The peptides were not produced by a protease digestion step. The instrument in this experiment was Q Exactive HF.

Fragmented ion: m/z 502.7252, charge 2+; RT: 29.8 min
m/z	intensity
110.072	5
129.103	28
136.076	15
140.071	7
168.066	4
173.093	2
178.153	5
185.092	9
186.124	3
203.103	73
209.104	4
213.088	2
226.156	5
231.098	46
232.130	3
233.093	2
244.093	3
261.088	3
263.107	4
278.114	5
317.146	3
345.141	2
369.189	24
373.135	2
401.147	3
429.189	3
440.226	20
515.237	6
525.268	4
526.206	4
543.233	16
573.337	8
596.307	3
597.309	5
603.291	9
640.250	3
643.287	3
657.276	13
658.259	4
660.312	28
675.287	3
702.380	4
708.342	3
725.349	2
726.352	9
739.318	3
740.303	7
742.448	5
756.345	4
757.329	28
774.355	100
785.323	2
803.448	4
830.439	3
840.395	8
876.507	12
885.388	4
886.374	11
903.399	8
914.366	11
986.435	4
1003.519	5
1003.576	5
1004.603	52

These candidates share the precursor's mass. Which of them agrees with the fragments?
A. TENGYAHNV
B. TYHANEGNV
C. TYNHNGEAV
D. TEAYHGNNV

Best fit: A

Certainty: 99%
Matched peaks:
110.07	imm. H
136.08	imm. Y
203.10	a2
209.10	internal AH
213.09	b2-H2O
231.10	b2
232.13	y2
244.09	internal EN
317.15	a3
345.14	b3
369.19	y3
429.19	internal GYAH
440.23	y4
603.29	y5
643.29	y6-NH3
660.31	y6
757.33	y7-NH3
774.36	y7
885.39	y8-H2O
886.37	y8-NH3
903.40	y8